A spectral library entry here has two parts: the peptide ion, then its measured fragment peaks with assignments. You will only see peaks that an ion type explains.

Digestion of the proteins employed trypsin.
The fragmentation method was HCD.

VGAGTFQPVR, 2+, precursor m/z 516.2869
101.071: 12% Q immonium
120.081: 26% F immonium
129.066: 6% int GA
129.102: 20% a2
141.066: 4% int GT-H2O
157.097: 55% b2
158.092: 4% y1-NH3
159.076: 5% int GT
175.119: 34% y1
197.129: 5% int PV
228.135: 8% b3
230.114: 4% int AGT
257.161: 5% y2-NH3
276.135: 6% int FQ
323.687: 4% y5^2
354.214: 15% y3-NH3
371.240: 46% y3
393.717: 11% y7-H2O^2
457.746: 4% y9-H2O^2
481.289: 6% y4-H2O
482.272: 7% y4-NH3
499.299: 21% y4
646.368: 43% y5
747.416: 19% y6
786.427: 8% y7-H2O
804.436: 60% y7
875.474: 30% y8
914.483: 11% y9-H2O
932.495: 100% y9
P(correct): 99%

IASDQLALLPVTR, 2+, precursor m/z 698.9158
101.071: 8% Q immonium
157.134: 27% a2
159.077: 5% int AS
169.134: 8% int PV-CO
175.119: 15% y1
185.129: 24% b2
197.129: 6% int PV
203.066: 9% int SD
242.150: 6% int QL
244.093: 13% int DQ
272.161: 6% b3
274.103: 5% int ASD
331.126: 14% int SDQ
387.186: 6% b4
402.162: 7% int ASDQ
444.210: 6% int SDQL
455.262: 8% y4-NH3
472.288: 63% y4
497.237: 6% b5-H2O
515.247: 13% b5
585.373: 35% y5
628.332: 8% b6
769.494: 100% y7
882.578: 49% y8
993.608: 11% y9-NH3
1010.635: 17% y9
1125.660: 13% y10
1212.698: 29% y11
1283.734: 9% y12
P(correct): 99%